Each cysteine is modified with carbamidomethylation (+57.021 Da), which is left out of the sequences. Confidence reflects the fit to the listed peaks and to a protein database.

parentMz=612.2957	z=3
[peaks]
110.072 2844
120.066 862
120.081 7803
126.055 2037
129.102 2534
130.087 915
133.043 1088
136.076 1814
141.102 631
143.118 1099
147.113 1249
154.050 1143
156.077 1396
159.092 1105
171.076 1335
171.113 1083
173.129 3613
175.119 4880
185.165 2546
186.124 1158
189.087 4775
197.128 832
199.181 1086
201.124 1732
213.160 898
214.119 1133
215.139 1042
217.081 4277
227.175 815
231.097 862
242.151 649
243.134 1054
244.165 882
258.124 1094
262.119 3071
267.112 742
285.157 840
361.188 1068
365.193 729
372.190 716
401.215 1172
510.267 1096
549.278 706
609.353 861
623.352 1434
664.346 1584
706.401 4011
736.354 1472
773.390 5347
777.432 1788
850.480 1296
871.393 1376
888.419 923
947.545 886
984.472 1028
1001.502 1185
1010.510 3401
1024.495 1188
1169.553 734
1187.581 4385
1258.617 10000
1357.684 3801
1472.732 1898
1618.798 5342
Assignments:
y1: 175.12
y3: 401.22
y6: 773.39
y7: 888.42
y8: 1001.50
y9: 1187.58
y10: 1258.62
y11: 1357.68
y13: 1618.80
b2: 217.08
y7-NH3: 871.39
y8-NH3: 984.47
a2: 189.09
VA-CO internal: 143.12
VA internal: 171.11
NV-CO internal: 186.12
NV internal: 214.12
AW internal: 258.12
FN internal: 262.12
NVA internal: 285.16
FNV internal: 361.19
immonium F: 120.08
immonium W: 159.09
Call: SEFNVAWIDSERPER
Conf.: very high
Formula: C80H119N23O27
Calculated monoisotopic mass: 1833.8646 Da
Precursor mass error: +0.4 ppm
Share of listed intensity explained: 54%
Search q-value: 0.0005
Protein: Acetyl-CoA carboxylase isoform X1 (LOC118280471, A0A9R0E1S2)
Protein positions: 1759-1773
Protein's organism: Spodoptera frugiperda
Neutral mass: 1833.865 Da

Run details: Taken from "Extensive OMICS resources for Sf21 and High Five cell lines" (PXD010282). Organisms in this study: Spodoptera frugiperda and Trichoplusia ni. Recorded for this sample: strain: Sf21; material: cells; extract: tryptic peptides, high pH reversed-phase prefractionated; method: MaxQuant Andromeda peak list, HCD FTMS. Proteins were digested with trypsin. Fragments with a clear isotope pattern were recalculated as singly charged ions.